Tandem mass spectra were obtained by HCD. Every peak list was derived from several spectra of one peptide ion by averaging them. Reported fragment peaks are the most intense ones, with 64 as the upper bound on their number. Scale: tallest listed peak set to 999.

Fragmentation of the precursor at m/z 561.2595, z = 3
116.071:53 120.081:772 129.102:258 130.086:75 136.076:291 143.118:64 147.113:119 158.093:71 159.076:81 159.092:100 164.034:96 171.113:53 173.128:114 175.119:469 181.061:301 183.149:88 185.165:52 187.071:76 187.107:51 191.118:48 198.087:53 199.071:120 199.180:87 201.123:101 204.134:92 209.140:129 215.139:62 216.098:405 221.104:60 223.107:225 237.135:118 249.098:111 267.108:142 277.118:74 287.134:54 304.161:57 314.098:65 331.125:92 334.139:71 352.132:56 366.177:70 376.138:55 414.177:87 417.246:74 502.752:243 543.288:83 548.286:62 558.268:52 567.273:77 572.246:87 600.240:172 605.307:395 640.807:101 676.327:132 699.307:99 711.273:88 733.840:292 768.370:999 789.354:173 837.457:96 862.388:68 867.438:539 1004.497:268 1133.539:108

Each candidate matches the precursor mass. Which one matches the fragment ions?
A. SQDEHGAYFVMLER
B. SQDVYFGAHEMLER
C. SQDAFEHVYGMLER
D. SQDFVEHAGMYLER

C; SQDAFEHVYGMLER.

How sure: very strong, 99%
Assigned peaks:
- y6, 768.370
- F immonium, 120.081
- y7, 867.438
- y1, 175.119
- b2, 216.098
- y5, 605.307
- y12(2+), 733.840
- Y immonium, 136.076
- y8, 1004.497
- y8(2+), 502.752
- y13-NH3(2+), 789.354
- int EH, 267.108
- y11(2+), 676.327
- int HV-CO, 209.140
- b2-NH3, 199.071
- int HV, 237.135
- int EH-H2O, 249.098
- y9, 1133.539
- y10(2+), 640.807
- b3, 331.125
- int FEH, 414.177
- int DA-CO, 159.076
- y9(2+), 567.273
- int DA, 187.071
- y3, 417.246
- int FE, 277.118
- y1-NH3, 158.093
- int DAF, 334.139
- int EHV, 366.177
- b3-NH3, 314.098
- y4, 548.286
- y2, 304.161
- int YGM, 352.132
- y2-NH3, 287.134
- b2-H2O, 198.087
- y9-H2O(2+), 558.268